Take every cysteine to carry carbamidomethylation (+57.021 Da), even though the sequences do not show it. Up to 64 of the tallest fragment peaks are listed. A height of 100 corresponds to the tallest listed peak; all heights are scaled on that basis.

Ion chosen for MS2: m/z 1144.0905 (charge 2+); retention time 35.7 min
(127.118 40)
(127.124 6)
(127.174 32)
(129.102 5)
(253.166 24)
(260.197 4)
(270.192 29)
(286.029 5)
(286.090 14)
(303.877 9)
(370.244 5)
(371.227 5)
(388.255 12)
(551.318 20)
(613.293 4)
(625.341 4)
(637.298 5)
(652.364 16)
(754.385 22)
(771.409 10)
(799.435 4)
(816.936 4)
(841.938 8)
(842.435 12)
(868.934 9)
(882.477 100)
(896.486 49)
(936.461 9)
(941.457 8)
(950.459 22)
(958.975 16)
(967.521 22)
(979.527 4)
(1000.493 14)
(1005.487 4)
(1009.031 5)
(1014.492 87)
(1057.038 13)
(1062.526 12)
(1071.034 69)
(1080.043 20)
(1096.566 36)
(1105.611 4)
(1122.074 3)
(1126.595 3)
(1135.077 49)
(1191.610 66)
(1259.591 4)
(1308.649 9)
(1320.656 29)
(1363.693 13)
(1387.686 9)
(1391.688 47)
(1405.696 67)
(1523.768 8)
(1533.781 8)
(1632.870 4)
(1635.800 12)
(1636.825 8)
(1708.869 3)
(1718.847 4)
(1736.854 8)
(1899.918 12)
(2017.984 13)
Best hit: LRPGSGGEKPPDEAPFTYQLK
Confidence: 0.99
Also possible: none close
PTMs: none; Calculated mass: 2286.1644 Da; Precursor mass error: +0.9 ppm; Source protein: Titin (TTN, Q8WZ42); Taxon: Homo sapiens; Stretches of unproven order: L1-R2, P3-G7, P11-D12
Peak assignments: y1-H2O at 129.102 | b2-NH3 at 253.166 | y2 at 260.197 | b2 at 270.192 | y3-H2O at 370.244 | y3-NH3 at 371.227 | y3 at 388.255 | y4 at 551.318 | b7 at 625.341 | internal-PFTYQ at 637.298 | y5 at 652.364 | b8 at 754.385 | y6 at 799.435 | b17++ at 868.934 | b9 at 882.477 | y7 at 896.486 | b18-H2O++ at 941.457 | b18++ at 950.459 | y8 at 967.521 | b10 at 979.527 | y19-H2O++ at 1000.493 | b19-H2O++ at 1005.487 | b19++ at 1014.492 | b20-NH3++ at 1062.526 | b20++ at 1071.034 | y9 at 1096.566 | precursor-H2O++ at 1135.077 | b12 at 1191.610 | y11 at 1308.649 | b13 at 1320.656 | a14 at 1363.693 | y12-H2O at 1387.686 | b14 at 1391.688 | y12 at 1405.696 | y13 at 1533.781 | b16 at 1635.800 | a17 at 1708.869 | b17-H2O at 1718.847 | b17 at 1736.854 | b18 at 1899.918 | y19 at 2017.984

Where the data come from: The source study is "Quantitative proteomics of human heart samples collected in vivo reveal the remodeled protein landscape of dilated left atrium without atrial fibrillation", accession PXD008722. Sample organism: Homo sapiens. Experimental condition: material: right atrium biopsy; clinical group: mitral valve regurgitation; fraction: 4. The protease here was trypsin. Setup: Q Exactive, HCD.